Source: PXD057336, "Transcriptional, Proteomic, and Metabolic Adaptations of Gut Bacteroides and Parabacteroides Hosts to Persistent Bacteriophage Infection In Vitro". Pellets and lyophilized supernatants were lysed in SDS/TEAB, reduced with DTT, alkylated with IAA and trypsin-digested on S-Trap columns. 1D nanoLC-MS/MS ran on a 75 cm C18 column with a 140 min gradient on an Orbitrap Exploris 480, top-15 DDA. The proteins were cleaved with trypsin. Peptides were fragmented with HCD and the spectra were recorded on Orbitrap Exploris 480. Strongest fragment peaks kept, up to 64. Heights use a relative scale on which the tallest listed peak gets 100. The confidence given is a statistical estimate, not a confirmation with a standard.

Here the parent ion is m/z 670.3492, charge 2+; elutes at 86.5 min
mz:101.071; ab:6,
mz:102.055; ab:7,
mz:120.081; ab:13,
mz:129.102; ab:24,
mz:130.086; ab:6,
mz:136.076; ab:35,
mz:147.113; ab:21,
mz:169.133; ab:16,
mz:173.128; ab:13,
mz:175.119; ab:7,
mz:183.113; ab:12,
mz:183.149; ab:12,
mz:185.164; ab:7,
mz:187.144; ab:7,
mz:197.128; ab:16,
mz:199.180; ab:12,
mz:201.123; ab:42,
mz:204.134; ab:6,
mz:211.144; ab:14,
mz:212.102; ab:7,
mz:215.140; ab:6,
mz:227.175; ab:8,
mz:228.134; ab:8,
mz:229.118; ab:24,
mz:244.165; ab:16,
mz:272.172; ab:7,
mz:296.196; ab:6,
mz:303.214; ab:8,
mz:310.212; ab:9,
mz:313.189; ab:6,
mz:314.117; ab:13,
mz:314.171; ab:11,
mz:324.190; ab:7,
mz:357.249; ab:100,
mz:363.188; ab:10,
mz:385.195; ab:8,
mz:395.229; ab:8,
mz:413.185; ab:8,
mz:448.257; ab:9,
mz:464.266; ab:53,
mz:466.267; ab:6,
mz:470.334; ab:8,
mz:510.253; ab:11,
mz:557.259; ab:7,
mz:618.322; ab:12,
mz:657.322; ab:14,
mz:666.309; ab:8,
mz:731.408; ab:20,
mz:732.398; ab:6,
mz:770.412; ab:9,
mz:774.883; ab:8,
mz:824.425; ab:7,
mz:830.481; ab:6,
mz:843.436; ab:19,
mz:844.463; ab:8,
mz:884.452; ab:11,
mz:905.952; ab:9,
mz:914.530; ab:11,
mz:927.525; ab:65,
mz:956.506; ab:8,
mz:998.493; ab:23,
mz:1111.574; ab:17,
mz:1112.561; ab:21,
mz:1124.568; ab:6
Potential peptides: {"EVINNLFFSEK": 0.99}
Modifications: none
Formula: C62H94N14O19
Mass error: +1.4 ppm
Explained intensity: 26%
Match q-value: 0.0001
Order taken from the database: E1-V2, S9-E10
Matched peaks:
147.11 y1+
363.19 y3+
510.25 y4+
657.32 y5+
770.41 y6+
884.45 y7+
998.49 y8+
1111.57 y9+
229.12 b2+
129.10 y1-H2O+
130.09 y1-NH3+
324.19 b3-H2O+
102.06 a1+
201.12 a2+
120.08 imm. F